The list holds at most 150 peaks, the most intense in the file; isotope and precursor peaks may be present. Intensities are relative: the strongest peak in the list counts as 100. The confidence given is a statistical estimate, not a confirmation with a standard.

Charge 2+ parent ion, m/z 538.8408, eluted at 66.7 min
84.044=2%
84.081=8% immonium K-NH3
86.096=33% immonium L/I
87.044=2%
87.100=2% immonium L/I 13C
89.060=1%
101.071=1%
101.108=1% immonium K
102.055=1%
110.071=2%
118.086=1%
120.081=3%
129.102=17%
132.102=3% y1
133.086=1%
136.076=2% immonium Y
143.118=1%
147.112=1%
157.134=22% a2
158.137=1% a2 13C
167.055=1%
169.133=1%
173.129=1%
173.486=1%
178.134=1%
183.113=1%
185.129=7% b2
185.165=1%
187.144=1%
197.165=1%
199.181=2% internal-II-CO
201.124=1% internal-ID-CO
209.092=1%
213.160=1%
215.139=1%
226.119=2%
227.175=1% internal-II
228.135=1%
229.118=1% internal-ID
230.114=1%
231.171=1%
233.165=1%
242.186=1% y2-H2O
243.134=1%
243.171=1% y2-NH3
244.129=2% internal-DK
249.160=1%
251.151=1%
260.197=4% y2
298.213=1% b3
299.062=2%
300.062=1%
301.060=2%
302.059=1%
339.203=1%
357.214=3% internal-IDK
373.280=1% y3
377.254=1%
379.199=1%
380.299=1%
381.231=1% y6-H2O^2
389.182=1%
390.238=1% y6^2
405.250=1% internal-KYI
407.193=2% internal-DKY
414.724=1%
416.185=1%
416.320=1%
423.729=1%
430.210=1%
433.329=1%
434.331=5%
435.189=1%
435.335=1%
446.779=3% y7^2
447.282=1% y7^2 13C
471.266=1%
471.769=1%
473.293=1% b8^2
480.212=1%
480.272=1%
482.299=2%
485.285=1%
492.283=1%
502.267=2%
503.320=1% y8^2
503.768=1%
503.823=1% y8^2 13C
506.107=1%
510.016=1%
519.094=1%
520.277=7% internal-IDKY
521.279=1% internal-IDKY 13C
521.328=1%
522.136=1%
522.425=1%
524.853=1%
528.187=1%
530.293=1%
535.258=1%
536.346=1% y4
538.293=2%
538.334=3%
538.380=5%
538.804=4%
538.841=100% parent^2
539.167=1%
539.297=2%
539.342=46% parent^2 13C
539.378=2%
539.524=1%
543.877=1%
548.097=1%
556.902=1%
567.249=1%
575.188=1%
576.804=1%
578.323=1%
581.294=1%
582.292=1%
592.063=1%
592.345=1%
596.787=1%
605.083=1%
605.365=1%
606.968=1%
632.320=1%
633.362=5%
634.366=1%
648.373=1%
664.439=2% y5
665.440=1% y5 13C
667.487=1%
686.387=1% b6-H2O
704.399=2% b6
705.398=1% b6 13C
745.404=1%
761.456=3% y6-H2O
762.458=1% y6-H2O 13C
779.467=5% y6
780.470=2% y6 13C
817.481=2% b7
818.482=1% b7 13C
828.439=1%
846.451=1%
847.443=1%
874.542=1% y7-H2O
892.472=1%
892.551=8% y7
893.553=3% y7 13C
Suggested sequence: AIIDKYIKL, secure, 99%
Mods: none; Molecular formula: C52H89N11O13; Cleavages seen: 8 of 8; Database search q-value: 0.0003; Protein: All-trans-retinol 13,14-reductase (RETSAT, Q6NUM9); Species: Homo sapiens; Observed mass: 1075.667 Da

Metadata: Sample origin: Homo sapiens. Take into account that no protease digestion was applied to these peptides. Spectra from Orbitrap Fusion, fragmentation method HCD.